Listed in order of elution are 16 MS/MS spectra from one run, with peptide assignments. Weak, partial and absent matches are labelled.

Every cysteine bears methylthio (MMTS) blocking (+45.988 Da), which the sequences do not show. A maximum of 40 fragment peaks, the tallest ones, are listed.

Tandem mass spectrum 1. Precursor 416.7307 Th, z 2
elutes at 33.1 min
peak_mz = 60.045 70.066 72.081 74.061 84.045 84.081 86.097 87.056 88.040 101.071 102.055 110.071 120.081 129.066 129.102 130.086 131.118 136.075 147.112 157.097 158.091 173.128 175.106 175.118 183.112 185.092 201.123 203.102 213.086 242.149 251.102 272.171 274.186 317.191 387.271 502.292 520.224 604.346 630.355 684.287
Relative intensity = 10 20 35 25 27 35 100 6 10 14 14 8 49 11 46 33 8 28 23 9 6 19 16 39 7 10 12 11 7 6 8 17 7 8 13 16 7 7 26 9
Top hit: TTQDIVR 0.99
Chemical formula: C34H61N11O13 | Bond coverage: 5 of 6 | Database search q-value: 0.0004 | Protein: LETM1 domain-containing protein YLH47, mitochondrial (YLH47, Q06493)
Annotated peaks:
mz,ion
72.081,imm. V
74.061,a1
84.045,imm. Q-NH3
86.097,imm. L/I
88.040,imm. D
101.071,imm. Q
158.091,y1-NH3
175.106,a2
175.118,y1
185.092,b2-H2O
203.102,b2
274.186,y2
387.271,y3
502.292,y4
630.355,y5

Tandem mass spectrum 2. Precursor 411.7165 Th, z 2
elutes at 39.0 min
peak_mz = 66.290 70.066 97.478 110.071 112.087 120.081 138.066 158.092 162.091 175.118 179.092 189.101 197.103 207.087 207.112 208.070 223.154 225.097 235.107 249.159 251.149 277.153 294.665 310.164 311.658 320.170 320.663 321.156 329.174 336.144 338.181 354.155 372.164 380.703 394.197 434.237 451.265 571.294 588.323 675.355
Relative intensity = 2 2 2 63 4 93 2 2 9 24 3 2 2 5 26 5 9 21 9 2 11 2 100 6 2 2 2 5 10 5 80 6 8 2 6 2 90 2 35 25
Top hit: none found

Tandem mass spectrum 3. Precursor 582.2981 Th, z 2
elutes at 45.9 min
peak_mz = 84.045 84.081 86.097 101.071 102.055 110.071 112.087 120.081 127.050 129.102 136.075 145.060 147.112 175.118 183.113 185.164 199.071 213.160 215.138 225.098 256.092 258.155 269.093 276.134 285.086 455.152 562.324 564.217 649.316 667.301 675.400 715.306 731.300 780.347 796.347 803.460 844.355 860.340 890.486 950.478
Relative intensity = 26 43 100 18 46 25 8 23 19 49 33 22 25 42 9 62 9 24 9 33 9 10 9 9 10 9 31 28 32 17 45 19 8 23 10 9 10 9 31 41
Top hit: GSESQLNSTLK 0.99
Chemical formula: C47H82N14O20 | Bond coverage: 6 of 10 | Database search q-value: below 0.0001 | Protein: Condensin complex subunit 1 (YCS4, Q06156)
Annotated peaks:
mz,ion
84.045,imm. E-H2O
84.081,imm. K-NH3
86.097,imm. L/I
101.071,imm. Q
102.055,imm. E
127.050,b2-H2O
129.102,y1-H2O
145.060,b2
147.112,y1
256.092,b3-H2O
562.324,y5
675.400,y6
803.460,y7
890.486,y8

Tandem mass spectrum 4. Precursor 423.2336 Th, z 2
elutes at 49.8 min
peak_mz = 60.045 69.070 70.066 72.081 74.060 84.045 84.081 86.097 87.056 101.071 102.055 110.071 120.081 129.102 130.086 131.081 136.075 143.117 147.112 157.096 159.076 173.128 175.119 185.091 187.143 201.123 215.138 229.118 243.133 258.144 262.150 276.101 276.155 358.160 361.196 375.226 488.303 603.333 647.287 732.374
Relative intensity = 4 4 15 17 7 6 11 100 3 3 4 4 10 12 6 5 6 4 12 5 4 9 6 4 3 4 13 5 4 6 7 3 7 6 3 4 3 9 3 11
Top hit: IEDLVEK 0.95
Chemical formula: C37H64N8O14 | Bond coverage: 6 of 6 | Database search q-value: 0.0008 | Protein: ABC transporter ATP-binding protein ARB1 (ARB1, P40024)
Annotated peaks:
mz,ion
72.081,imm. V
84.045,imm. E-H2O
84.081,imm. K-NH3
86.097,imm. L/I
102.055,imm. E
129.102,y1-H2O
130.086,y1-NH3
147.112,y1
201.123,DL-CO internal
215.138,a2
229.118,DL internal
243.133,b2
258.144,y2-H2O
276.155,y2
358.160,b3
375.226,y3
488.303,y4
603.333,y5
732.374,y6

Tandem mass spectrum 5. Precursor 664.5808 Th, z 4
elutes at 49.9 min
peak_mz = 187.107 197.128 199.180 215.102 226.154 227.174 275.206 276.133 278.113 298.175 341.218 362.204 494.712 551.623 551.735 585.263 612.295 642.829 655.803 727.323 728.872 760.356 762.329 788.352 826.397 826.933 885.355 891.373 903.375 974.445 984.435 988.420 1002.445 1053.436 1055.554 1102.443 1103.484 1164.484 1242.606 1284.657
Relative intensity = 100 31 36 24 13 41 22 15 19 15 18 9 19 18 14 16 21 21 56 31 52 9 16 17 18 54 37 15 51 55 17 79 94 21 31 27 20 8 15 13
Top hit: unidentified

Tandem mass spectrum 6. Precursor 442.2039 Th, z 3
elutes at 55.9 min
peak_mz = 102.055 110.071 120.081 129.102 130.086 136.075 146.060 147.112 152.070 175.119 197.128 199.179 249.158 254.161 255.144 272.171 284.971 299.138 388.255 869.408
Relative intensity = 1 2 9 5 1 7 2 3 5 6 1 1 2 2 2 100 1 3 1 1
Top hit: not identified

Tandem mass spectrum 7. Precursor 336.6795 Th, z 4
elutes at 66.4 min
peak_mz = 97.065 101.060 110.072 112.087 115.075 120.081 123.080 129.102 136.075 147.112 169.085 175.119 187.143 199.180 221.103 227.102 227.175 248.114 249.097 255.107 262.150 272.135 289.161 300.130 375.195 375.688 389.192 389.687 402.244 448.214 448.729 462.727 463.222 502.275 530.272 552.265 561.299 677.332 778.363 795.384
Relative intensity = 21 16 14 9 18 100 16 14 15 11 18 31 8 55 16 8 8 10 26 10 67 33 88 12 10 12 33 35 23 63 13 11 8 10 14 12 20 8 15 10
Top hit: QHFRPEFLNR 0.90
Chemical formula: C61H90N20O15 | Bond coverage: 4 of 9 | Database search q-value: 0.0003 | Protein: Heat shock protein 104 (HSP104, P31539)
Annotated peaks:
mz,ion
110.072,imm. H
112.087,imm. R-NH3
120.081,imm. F
175.119,y1
227.102,PE internal
248.114,b2-H2O
249.097,b2-NH3
272.135,y2-NH3
289.161,y2
389.192,b6-H2O++
389.687,b6-NH3++
402.244,y3
462.727,b7-H2O++
463.222,b7-NH3++
530.272,FRPE internal
552.265,b4-NH3
778.363,b6-NH3
795.384,b6

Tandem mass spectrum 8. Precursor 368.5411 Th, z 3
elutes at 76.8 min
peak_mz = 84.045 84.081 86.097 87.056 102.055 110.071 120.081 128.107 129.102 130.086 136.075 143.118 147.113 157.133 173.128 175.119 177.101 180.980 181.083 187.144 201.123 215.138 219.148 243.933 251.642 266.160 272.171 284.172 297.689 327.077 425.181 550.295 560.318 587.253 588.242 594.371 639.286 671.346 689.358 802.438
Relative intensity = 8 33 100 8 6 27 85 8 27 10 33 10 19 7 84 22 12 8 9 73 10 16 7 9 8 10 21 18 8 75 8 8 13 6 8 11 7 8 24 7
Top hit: SITLEYIHK 0.99
Chemical formula: C51H82N12O15 | Bond coverage: 6 of 8 | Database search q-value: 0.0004 | Protein: SPS-sensor serine protease component SSY5 (SSY5, P47002)
Annotated peaks:
mz,ion
84.045,imm. E-H2O
84.081,imm. K-NH3
86.097,imm. L/I
102.055,imm. E
110.071,imm. H
129.102,y1-H2O
130.086,y1-NH3
136.075,imm. Y
147.113,y1
173.128,a2
187.144,IT-CO internal
201.123,b2
215.138,IT internal
266.160,y2-H2O
284.172,y2
560.318,y4
671.346,y5-H2O
689.358,y5
802.438,y6

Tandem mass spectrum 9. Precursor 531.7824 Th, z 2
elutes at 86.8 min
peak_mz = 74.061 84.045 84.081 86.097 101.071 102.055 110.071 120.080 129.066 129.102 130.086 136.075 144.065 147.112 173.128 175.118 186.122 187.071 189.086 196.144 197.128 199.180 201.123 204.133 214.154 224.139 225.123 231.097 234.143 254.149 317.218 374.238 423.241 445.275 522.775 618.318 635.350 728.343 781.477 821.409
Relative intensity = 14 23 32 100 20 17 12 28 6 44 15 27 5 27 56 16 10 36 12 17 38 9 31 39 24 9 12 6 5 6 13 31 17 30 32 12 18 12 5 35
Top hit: not identified

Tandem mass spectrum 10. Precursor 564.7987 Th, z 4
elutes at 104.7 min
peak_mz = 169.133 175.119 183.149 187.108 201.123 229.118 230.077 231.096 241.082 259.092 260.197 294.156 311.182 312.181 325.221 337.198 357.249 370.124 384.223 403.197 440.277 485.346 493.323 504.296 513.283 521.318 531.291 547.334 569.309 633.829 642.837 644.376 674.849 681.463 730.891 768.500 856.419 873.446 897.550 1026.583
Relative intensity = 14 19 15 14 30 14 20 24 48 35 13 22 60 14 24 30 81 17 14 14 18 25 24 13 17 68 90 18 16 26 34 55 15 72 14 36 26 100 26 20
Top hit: KPASFLNDVEEEESPVKPLK 0.99
Chemical formula: C101H162N24O34 | Bond coverage: 11 of 19 | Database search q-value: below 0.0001 | Protein: Protein SPA2 (SPA2, P23201)
Annotated peaks:
mz,ion
201.123,VE-CO internal
229.118,VE internal
230.077,ND internal
231.096,EE-CO internal
241.082,EE-H2O internal
259.092,EE internal
260.197,y2
325.221,PVK internal
357.249,y3
384.223,b4
403.197,PASF internal
485.346,y4
513.283,b5-H2O
531.291,b5
569.309,y10-H2O++
633.829,y11-H2O++
642.837,y11++
644.376,b6
681.463,y6
768.500,y7
856.419,b8-NH3
873.446,b8
1026.583,y9

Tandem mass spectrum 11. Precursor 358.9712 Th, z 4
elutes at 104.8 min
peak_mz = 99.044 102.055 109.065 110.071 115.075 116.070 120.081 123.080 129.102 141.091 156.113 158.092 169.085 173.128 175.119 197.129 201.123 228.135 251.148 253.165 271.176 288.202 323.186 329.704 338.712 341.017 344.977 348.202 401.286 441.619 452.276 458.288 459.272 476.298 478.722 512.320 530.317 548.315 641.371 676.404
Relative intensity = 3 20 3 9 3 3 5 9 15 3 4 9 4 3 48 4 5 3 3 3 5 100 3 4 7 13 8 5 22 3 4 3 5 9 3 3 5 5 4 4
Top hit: KPLHLSLNEIIR 0.99
Chemical formula: C65H113N19O17 | Bond coverage: 7 of 11 | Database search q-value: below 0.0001 | Protein: Transmembrane 9 superfamily member 3 (TMN3, P40071)
Annotated peaks:
mz,ion
102.055,imm. E
110.071,imm. H
158.092,y1-NH3
173.128,LS-CO internal
175.119,y1
197.129,b5+++
201.123,LS internal
228.135,LN internal
251.148,LH internal
271.176,y2-NH3
288.202,y2
329.704,b6-H2O++
338.712,b6++
348.202,PLH internal
401.286,y3
452.276,b8++
458.288,b4-H2O
459.272,b4-NH3
476.298,b4
512.320,y4-H2O
548.315,PLHLS internal
676.404,b6

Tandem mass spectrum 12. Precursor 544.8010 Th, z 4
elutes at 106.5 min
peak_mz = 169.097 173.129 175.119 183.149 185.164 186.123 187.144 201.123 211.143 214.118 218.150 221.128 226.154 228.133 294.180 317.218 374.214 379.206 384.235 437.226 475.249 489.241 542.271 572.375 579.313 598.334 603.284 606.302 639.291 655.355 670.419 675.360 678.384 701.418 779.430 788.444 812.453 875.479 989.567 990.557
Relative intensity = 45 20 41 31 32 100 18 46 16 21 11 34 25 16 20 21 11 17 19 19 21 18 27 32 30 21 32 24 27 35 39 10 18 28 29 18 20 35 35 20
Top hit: NVQPTM[Oxidation]FKPKPLTVGEVFK 0.90
Chemical formula: C101H162N24O27S | Bond coverage: 6 of 18 | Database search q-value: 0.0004 | Protein: DNA ligase 1 (CDC9, P04819)
Annotated peaks:
mz,ion
186.123,a2
214.118,b2
294.180,y2
579.313,y5
678.384,y6
779.430,y7
875.479,y8-NH3
989.567,y9

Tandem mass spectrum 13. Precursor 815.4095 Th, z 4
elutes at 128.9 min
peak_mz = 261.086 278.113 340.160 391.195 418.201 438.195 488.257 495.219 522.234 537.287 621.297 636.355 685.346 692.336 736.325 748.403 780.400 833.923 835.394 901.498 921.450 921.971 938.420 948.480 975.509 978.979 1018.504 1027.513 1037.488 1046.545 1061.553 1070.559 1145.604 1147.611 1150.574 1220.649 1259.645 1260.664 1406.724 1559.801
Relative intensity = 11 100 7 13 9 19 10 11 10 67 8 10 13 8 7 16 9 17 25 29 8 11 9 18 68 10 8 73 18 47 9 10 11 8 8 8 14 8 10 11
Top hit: TTPAGPDPSNVILQSNPYFNVAPNQVPQHR 0.90
Chemical formula: C144H220N42O45 | Bond coverage: 11 of 29 | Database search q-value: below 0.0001 | Protein: Uncharacterized membrane protein TOS7 (TOS7, Q08157)
Annotated peaks:
mz,ion
340.160,PNQ internal
438.195,PAGPD internal
488.257,y8++
522.234,NPYF internal
537.287,y4
621.297,PYFNV internal
636.355,y5
692.336,PYFNVA internal
833.923,y14++
938.420,b10
975.509,y8
1037.488,b11
1046.545,y9
1145.604,y10
1150.574,b12
1259.645,y11
1406.724,y12

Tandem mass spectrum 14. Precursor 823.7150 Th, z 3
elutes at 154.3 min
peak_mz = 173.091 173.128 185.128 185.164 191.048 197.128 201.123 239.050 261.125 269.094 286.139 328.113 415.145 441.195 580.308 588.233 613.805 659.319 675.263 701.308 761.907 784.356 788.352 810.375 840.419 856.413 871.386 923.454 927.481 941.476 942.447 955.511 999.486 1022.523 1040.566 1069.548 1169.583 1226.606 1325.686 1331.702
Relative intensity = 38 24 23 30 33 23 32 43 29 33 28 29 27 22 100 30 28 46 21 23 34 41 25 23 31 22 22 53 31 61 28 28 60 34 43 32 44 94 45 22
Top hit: no reliable match

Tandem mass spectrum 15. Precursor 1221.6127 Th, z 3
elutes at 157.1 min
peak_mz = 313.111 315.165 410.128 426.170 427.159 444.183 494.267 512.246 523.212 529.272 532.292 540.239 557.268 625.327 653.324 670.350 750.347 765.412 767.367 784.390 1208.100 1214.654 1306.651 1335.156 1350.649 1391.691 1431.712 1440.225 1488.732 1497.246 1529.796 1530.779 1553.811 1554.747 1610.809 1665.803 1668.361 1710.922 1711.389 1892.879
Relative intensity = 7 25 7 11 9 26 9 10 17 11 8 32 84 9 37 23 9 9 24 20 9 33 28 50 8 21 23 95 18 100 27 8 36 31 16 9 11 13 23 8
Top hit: NQSNLINPLGPTGLEQVENDISDQVTVAGSGSRPR 0.90
Chemical formula: C152H252N48O57 | Bond coverage: 10 of 34 | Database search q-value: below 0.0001 | Protein: E3 ubiquitin-protein ligase TOM1 (TOM1, Q03280)
Annotated peaks:
mz,ion
313.111,b3-NH3
315.165,SNL internal
426.170,b4-H2O
427.159,b4-NH3
444.183,b4
494.267,y10++
529.272,a5
540.239,b5-NH3
557.268,b5
653.324,b6-NH3
670.350,b6
765.412,y15++
767.367,b7-NH3
784.390,b7
1214.654,y12
1306.651,b13
1335.156,y26++
1391.691,y27++
1431.712,y28-NH3++
1440.225,y28++
1488.732,y29-NH3++
1497.246,y29++
1529.796,y15
1530.779,b15-H2O
1553.811,y30++

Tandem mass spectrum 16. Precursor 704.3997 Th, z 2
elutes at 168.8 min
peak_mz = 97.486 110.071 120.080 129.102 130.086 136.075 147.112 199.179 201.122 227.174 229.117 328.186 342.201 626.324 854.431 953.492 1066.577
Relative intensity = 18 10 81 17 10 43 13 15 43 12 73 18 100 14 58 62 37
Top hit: IDLLVDLFQGFK 0.99
Chemical formula: C68H106N14O18 | Bond coverage: 6 of 11 | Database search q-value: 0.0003 | Protein: SVF1-like protein YDR222W (YDR222W, Q04925)
Annotated peaks:
mz,ion
120.080,imm. F
129.102,y1-H2O
130.086,y1-NH3
147.112,y1
199.179,LL-CO internal
201.122,a2
227.174,LL internal
229.117,b2
328.186,LVD internal
342.201,b3
626.324,y5
854.431,y7
953.492,y8
1066.577,y9

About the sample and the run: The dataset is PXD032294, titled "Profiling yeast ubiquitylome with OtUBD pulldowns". The sample was sourced from Saccharomyces cerevisiae. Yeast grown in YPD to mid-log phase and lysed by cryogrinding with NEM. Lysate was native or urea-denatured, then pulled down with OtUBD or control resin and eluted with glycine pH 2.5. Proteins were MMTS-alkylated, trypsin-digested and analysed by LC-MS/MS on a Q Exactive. Sample details: material: whole cell lysate, affinity pulldown eluate; medium: YPD; time: mid-exponential phase. The peptides come from proteins digested with trypsin. Acquisition was done on Q Exactive.